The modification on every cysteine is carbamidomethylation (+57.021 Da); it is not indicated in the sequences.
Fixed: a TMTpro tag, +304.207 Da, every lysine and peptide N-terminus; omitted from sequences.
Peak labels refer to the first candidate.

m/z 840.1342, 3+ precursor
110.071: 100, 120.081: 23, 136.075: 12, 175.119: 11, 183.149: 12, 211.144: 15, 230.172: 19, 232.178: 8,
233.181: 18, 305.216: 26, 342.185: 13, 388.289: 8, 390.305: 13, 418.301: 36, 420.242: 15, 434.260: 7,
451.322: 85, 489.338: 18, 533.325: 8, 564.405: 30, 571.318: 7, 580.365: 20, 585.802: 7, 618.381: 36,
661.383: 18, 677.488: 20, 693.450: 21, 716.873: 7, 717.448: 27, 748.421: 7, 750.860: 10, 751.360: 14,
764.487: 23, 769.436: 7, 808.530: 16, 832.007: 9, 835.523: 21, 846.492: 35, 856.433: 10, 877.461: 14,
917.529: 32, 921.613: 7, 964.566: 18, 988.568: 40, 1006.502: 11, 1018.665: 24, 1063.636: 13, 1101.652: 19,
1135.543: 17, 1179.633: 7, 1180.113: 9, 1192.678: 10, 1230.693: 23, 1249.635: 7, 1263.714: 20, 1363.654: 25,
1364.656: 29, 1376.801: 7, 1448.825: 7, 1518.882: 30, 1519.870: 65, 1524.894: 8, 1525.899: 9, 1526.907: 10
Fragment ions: 110.07 immonium H, 305.22 whole tag, 342.19 int. PLM, 420.24 b1, 451.32 y1, 533.33 b2, 564.41 y2, 661.38 b3, 677.49 y3, 748.42 b4, 750.86 b10^2+, 751.36 b10^2+ isotope, 808.53 y4, 877.46 b5, 921.61 y5, 1006.50 b6, 1018.67 y6, 1135.54 b7, 1363.65 b9, 1364.66 b9 isotope
Match: DLQSEEEIDHPLMILK - 99%
Mods: only the fixed ones
Formula: C99[13C]14H186N22[15N]4O35S
Monoisotopic mass: 2517.3646 Da
Precursor error: +6.4 ppm
Intensity explained: 39%
Protein match: Ubiquitin carboxyl-terminal hydrolase 40 (USP40, Q9NVE5)
Organism: Homo sapiens
Residues the ladder does not order: I8-D9
Probable co-eluting peptide: LAEVEAALEK, charge 2, m/z 841.01; its peaks: 489.34 b2, 580.37 y2, 618.38 b3, 693.45 y3, 717.45 b4, 764.49 y4, 835.52 y5, 846.49 b5, 917.53 b6, 964.57 y6, 988.57 b7, 1063.64 y7, 1101.65 b8, 1192.68 y8, 1230.69 b9, 1263.71 y9

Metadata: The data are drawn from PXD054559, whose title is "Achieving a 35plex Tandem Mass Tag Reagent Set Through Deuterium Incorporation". Species sampled: Homo sapiens. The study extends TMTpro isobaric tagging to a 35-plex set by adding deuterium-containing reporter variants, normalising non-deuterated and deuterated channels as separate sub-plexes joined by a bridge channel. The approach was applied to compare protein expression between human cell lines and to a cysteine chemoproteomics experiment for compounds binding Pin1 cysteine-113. The sample: material: cells. Enzymatic digestion was performed using trypsin. The fragmentation method was HCD.